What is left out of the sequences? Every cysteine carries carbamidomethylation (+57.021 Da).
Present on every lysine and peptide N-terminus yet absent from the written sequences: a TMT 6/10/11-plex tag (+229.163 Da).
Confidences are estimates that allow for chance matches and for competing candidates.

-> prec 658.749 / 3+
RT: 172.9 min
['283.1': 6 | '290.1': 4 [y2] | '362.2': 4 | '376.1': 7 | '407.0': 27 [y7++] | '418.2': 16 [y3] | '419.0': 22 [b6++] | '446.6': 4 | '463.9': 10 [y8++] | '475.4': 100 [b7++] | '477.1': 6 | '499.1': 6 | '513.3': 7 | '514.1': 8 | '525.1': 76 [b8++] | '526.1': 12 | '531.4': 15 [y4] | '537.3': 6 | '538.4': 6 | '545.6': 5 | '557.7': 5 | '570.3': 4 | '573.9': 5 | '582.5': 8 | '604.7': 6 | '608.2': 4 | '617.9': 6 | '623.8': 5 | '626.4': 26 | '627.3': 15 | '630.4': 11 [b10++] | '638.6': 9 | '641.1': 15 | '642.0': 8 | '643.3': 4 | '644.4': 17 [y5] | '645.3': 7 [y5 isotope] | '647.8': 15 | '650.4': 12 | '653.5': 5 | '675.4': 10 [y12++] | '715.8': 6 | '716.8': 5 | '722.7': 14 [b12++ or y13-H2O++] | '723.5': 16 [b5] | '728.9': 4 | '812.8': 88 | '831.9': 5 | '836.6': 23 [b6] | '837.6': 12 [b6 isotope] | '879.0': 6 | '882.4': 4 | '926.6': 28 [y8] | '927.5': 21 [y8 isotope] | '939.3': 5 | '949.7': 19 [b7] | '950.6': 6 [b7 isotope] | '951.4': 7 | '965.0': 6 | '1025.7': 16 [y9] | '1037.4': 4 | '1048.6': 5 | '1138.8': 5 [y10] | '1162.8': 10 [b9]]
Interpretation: LGLIPILVNPALLQDR
Confidence in the match: firm, 99%
Modifications: only the fixed ones; Formula: C89[13C]4H161N22[15N]O23; Monoisotopic mass: 1973.2240 Da; Matched intensity: 57%; Bond coverage: 11 of 15; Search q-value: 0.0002; Source protein: DNA-directed RNA polymerases I and III subunit RPAC1 (PAPYR_4274, A0ABQ8UMP2); Residues: 114-129; Neutral mass: 1973.225 Da

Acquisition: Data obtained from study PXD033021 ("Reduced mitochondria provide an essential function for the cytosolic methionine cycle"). The sample comes from Paratrimastix pyriformis. Sample details: material: cells; tmt channels: differential centrifugation subcellular fractions (LOPIT). The proteins had been digested by trypsin. The spectra come from Orbitrap Fusion, and fragmentation was by CID. Expect fragment mass errors of up to 0.5 m/z.